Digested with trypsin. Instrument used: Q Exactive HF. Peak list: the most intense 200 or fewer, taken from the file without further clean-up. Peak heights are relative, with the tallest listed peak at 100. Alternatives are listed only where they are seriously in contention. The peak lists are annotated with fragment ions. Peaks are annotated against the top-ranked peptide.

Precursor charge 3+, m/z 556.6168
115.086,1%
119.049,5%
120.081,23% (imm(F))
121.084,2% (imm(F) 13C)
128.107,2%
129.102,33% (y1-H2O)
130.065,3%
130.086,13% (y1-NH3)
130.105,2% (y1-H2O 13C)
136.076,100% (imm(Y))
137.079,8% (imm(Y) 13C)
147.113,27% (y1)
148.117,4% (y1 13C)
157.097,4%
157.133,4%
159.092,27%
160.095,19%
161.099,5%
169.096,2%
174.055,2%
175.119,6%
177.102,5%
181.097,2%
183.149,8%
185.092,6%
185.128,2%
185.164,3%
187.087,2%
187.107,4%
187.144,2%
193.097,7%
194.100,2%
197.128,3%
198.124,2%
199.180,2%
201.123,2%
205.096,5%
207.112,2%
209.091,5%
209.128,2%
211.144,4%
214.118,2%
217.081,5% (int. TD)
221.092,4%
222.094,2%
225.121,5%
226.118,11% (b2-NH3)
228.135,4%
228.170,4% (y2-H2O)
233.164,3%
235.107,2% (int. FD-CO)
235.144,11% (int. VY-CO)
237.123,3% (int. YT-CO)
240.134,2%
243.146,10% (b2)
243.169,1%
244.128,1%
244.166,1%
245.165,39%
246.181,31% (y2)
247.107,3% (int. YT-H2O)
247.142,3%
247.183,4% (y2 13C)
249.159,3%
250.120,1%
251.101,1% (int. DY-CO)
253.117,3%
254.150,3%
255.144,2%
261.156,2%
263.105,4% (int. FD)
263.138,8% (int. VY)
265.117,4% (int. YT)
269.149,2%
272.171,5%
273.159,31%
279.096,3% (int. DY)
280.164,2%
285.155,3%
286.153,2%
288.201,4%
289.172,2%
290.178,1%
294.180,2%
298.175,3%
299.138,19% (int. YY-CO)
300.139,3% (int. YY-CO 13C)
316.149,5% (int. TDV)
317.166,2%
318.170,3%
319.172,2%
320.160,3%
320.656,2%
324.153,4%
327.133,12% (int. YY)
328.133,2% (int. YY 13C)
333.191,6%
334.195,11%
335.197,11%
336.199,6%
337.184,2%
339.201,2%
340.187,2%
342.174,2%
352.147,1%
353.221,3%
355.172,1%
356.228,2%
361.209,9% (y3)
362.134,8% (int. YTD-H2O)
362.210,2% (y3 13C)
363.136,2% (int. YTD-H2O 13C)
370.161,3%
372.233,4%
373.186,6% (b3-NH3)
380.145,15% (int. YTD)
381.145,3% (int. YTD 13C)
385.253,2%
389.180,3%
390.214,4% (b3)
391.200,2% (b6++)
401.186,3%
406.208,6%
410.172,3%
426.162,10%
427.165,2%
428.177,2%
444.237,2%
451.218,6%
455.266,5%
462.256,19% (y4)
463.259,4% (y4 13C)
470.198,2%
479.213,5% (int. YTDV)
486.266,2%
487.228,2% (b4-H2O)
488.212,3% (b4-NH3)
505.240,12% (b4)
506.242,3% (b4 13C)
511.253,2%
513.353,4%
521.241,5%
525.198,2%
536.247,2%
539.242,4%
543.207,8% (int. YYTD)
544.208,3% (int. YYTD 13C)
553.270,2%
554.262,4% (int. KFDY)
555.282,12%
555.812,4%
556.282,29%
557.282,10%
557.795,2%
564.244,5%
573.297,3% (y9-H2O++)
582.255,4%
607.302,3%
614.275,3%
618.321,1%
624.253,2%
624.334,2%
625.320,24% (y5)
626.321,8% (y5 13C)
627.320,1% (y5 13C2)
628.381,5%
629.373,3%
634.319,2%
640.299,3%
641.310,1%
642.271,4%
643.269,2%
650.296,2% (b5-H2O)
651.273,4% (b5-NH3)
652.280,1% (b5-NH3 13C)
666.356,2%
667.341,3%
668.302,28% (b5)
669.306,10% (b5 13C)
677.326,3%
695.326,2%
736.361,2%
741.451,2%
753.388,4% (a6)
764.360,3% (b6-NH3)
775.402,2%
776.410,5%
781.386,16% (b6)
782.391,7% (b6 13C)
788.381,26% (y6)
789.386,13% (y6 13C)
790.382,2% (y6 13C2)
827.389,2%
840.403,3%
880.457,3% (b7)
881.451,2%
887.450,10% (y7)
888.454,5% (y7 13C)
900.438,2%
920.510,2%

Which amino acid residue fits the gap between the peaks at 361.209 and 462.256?
With a residue mass of 101.048, threonine (T) matches the gap of 101.047.

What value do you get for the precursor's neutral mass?
That works out to 1666.829 Da: (m/z − 1.00728) × 3.

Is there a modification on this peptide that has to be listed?
No, none.

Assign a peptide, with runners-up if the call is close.
1. NKFDYIVYYTDVK | high

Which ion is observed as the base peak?
m/z 136.076 = imm(Y); the immonium ion of tyrosine.

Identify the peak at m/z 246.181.
The identity of the m/z 246.181 peak is y2: the last 2 residues (VK), charge 1+.